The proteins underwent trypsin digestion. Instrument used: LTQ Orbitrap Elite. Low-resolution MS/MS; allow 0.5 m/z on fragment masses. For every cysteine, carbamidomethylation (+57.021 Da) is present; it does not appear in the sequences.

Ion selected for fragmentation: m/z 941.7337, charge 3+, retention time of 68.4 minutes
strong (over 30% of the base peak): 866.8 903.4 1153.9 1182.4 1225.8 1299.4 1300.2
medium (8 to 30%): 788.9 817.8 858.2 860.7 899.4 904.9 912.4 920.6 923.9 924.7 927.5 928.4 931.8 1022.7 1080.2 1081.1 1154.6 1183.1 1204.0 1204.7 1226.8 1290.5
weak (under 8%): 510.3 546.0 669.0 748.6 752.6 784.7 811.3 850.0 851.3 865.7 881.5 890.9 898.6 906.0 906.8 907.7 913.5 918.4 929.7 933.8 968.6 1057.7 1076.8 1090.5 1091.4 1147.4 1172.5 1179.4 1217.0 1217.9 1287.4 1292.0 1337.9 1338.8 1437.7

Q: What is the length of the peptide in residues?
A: The peptide is 25 residues long.

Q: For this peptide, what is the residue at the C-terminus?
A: Lysine, symbol K.

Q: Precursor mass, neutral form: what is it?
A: 2822.179 Da, calculated as (m/z − 1.00728) × 3.

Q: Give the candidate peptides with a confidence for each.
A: LLFSGFDDDDMACFVYPEHSSDAGK, probability 0.99

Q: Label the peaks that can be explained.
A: 1299.4 = y23++; 1225.8 = y22++; 1182.4 = y21++; 1153.9 = y20++; 927.5 = y9; 1080.2 = y19++; 1022.7 = y18++; 928.4 = y9 isotope; 817.8 = b14++; 1090.5 = y10; 669.0 = y12++; 1091.4 = y10 isotope; 850.0 = y15++; 1172.5 = y11-NH3

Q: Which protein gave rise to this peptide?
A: Translation elongation factor KOW-like domain-containing protein (Tb03.30P12.340, Q57ZD8), residues 102 to 126.

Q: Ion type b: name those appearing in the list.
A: b14.

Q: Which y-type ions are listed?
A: y9, y10, y12, y15, y18, y19, y20, y21, y22 and y23.